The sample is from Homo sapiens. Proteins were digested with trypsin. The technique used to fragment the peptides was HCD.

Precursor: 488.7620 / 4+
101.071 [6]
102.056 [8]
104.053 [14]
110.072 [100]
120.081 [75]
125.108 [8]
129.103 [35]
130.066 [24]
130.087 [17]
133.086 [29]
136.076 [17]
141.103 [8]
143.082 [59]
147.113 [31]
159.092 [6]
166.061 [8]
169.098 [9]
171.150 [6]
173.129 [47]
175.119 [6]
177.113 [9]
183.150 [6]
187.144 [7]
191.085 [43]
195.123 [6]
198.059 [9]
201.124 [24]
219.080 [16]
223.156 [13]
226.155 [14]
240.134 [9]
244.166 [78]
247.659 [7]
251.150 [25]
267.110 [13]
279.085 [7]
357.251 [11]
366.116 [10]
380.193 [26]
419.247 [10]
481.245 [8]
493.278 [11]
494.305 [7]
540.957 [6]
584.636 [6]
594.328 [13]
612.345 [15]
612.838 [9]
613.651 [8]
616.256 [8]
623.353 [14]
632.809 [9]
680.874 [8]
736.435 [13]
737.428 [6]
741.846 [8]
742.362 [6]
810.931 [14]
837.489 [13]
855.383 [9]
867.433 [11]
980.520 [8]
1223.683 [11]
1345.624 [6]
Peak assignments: 147.11 is y1 +K, 244.17 is y2 +P, 357.25 is y3 +I, 494.31 is y4 +H, 247.66 is y4^2, 623.35 is y5 +E, 736.44 is y6 +L, 837.49 is y7 +T, 419.25 is y7^2, 1223.68 is y11, 612.35 is y11^2, 680.87 is y12^2 +H, 810.93 is y14^2 +M[+15.9949]I, 540.96 is y14^3, 584.64 is y15^3 +M, 613.65 is y16^3 +S, 201.12 is b2 +LS, 129.10 is y1-H2O, 130.09 is y1-NH3, 226.16 is y2-H2O, 173.13 is a2, 141.10 is int PA-CO, 143.08 is int AA, 169.10 is int PA, 191.09 is int SM-CO, 219.08 is int SM, 223.16 is int IH-CO, 240.13 is int PAA, 251.15 is int IH, 267.11 is int EH, 279.09 is int MM[+15.9949], 366.12 is int SMM[+15.9949], 380.19 is int LEH, 481.25 is int TLEH, 493.28 is int LEHI, 102.06 is imm E, 104.05 is imm M, 110.07 is imm H, 120.08 is imm F
What it could be:
1. LSMM[+15.9949]IHPAAFTLEHIPK (0.85)
2. LSM[+15.9949]MIHPAAFTLEHIPK (0.10)
Elemental formula: C89H142N22O23S2; Intensity explained: 78%; Bond coverage: 12 of 16; Protein: SUN domain-containing protein 1 (SUN1, O94901); Protein positions: 682-698; Organism: Homo sapiens; Neutral mass: 1951.019 Da; Order not shown by the fragments: M4-I5, P7-F10